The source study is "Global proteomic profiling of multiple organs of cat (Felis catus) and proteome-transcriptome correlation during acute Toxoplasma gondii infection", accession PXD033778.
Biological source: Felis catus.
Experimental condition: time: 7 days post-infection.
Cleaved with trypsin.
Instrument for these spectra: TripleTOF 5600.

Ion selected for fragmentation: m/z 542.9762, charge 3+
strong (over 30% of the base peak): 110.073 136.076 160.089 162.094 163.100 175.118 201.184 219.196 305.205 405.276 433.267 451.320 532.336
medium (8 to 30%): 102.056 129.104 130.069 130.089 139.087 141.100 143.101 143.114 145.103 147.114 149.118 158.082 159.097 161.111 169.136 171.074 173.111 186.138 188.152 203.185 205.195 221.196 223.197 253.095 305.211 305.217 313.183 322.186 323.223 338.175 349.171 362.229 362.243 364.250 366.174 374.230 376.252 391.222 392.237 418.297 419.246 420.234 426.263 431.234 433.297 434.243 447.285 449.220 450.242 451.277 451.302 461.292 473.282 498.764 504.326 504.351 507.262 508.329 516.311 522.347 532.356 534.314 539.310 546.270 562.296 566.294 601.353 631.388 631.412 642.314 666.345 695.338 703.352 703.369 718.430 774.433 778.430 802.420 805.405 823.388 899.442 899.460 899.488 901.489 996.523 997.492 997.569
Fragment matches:
m/z 175.12: y1 +R
m/z 566.29: y4 +DIY
m/z 703.35: y5 +H
m/z 802.42: y6 +V
m/z 899.46: y7 +P
m/z 450.24: y7^2
m/z 996.52: y8 +P
m/z 498.76: y8^2
m/z 362.23: b1 +(itraq8)-G
m/z 433.27: b2 +A
m/z 532.34: b3 +V
m/z 631.41: b4 +V
m/z 434.24: y3-17
m/z 405.28: a2
m/z 504.35: a3
m/z 366.17: internal HDI
m/z 562.30: internal PVHDI
m/z 110.07: imm. H
m/z 136.08: imm. Y
m/z 305.21: tag ion
Putative IDs:
- (itraq8)-GAVVPPVHDIYR | 99%
Molecular formula: C68[13C]7H119N20[15N]O19; Protein: Suppressor of forked domain-containing protein (CSTF3, A0ABI7XPK1); Species: Felis catus; Measured neutral mass: 1625.907 Da